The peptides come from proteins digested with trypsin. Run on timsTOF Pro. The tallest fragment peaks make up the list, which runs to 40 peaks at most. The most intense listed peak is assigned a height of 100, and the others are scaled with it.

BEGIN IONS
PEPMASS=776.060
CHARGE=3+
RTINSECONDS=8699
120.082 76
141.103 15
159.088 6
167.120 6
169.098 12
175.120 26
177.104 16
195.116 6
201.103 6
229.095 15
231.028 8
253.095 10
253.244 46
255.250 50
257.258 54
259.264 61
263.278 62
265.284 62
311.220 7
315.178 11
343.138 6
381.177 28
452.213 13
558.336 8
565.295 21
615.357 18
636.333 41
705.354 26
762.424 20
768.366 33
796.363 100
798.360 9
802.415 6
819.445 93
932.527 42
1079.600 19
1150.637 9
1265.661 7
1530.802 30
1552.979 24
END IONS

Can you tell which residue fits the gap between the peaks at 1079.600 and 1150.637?
Delta = 71.037; match: alanine (A) (residue mass 71.037).

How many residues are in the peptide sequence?
It contains 19 residues.

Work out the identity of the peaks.
120.082 = immonium F, 141.103 = internal PA-CO, 169.098 = internal PA, 175.120 = y1, 381.177 = internal PPAD, 452.213 = internal PPADA, 558.336 = y5, 565.295 = b2, 615.357 = y6, 636.333 = b3, 762.424 = y7, 768.366 = a4, 796.363 = b4, 802.415 = y8-NH3, 819.445 = y8, 932.527 = y9, 1079.600 = y10, 1150.637 = y11, 1265.661 = y12, 1530.802 = y15

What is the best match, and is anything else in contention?
* [TMTpro]-MEAC[Carbamidomethyl]PPADAFIGFGGNVIR - 0.99